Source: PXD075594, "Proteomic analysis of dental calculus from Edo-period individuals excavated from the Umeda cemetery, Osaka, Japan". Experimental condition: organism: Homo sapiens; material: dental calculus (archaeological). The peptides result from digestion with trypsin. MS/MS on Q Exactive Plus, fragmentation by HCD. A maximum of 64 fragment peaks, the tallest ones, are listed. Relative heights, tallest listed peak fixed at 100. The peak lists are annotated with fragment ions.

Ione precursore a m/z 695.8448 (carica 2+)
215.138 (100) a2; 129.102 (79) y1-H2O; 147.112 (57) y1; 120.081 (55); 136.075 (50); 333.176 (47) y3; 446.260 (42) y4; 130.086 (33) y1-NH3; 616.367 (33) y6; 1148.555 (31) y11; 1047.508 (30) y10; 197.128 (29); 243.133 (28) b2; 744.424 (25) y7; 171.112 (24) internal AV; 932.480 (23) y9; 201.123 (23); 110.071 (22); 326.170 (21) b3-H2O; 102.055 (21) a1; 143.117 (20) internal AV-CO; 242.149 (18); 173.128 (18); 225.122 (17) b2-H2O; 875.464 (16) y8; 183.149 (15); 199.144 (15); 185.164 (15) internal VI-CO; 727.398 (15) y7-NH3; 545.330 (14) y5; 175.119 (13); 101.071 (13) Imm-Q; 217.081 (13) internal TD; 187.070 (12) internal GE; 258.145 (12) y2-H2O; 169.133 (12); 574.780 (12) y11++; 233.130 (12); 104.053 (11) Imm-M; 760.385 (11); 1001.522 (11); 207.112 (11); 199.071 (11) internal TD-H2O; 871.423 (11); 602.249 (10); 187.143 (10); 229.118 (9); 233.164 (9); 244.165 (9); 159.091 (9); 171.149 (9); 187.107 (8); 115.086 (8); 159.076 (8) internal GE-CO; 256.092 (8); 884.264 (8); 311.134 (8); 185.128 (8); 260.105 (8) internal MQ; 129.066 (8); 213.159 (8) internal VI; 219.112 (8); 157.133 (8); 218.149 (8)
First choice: ELTDGMQAVIGEK (prob. 99%)
Modified residues: none
Chemical formula: C58H99N15O22S
Mass error: -4.3 ppm
Matched intensity: 63%
Bond coverage: 10 of 12
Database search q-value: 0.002